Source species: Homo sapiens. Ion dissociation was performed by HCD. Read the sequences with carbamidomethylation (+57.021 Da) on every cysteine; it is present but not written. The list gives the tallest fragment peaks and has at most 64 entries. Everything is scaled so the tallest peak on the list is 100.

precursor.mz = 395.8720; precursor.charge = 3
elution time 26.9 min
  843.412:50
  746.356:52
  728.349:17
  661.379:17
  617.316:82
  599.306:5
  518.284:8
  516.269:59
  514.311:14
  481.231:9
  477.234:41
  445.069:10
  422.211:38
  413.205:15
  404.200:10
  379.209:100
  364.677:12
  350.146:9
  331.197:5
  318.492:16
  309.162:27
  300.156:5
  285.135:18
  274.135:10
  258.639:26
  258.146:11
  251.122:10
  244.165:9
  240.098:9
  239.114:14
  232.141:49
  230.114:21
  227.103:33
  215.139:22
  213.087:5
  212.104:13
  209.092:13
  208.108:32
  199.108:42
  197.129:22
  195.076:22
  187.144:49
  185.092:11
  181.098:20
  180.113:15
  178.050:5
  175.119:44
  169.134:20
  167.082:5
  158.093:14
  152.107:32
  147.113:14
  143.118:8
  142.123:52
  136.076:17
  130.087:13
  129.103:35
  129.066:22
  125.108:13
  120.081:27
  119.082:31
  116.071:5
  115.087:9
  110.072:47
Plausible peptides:
1) LTQPETHFGR, probability 99%
PTMs: none; Share of listed intensity explained: 65%; Bond coverage: 8 of 9; Taxon: Homo sapiens; Measured neutral mass: 1184.594 Da; Order taken from the database: L1-T2
What each peak is: 175.119: y1, 232.141: y2, 379.209: y3, 516.269: y4, 258.639: y4^2, 617.316: y5, 309.162: y5^2, 746.356: y6, 843.412: y7, 422.211: y7^2, 215.139: b2, 404.200: b7^2, 158.093: y1-NH3, 599.306: y5-H2O, 300.156: y5-H2O^2, 728.349: y6-H2O, 364.677: y6-H2O^2, 413.205: y7-H2O^2, 477.234: y8-H2O^2, 197.129: b2-H2O, 187.144: a2, 199.108: int. PE-CO, 209.092: int. PE-H2O, 212.104: int. TQ-H2O, 227.103: int. PE, 230.114: int. TQ, 239.114: int. TH, 285.135: int. HF, 110.072: imm. H, 120.081: imm. F